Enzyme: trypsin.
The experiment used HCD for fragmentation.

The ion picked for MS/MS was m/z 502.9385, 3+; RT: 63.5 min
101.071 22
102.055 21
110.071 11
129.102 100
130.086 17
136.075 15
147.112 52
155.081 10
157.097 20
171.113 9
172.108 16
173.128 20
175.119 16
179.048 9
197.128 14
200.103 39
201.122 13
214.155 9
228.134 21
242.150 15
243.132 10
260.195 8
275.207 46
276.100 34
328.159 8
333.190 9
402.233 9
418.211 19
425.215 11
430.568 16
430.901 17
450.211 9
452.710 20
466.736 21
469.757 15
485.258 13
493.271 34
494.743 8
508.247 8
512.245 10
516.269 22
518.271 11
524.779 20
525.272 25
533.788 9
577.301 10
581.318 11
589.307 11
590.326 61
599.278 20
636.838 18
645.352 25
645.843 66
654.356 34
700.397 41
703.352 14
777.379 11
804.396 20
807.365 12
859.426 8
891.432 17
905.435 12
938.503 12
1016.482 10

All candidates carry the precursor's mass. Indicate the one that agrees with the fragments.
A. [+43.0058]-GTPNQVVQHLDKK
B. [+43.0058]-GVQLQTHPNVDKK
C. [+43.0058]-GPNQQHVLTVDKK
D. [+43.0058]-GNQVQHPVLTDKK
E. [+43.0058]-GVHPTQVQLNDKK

B
The matched b and y ions number 2 for A, 10 for B, 2 for C, 2 for D and 4 for E.

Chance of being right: 0.99
Ion assignments: 129.102: y1-H2O; 645.843: y11-NH3^2+; 590.326: y10^2+; 147.112: y1; 275.207: y2; 700.397: y6; 200.103: b2; 654.356: y11^2+; 645.352: y11-H2O^2+; 525.272: y9-NH3^2+; 101.071: imm. Q; 524.779: y9-H2O^2+; 130.086: y1-NH3; 172.108: a2; 469.757: y8^2+; 938.503: y8; 110.071: imm. H; 581.318: y10-H2O^2+; 533.788: y9^2+; 450.211: internal THPN; 328.159: b3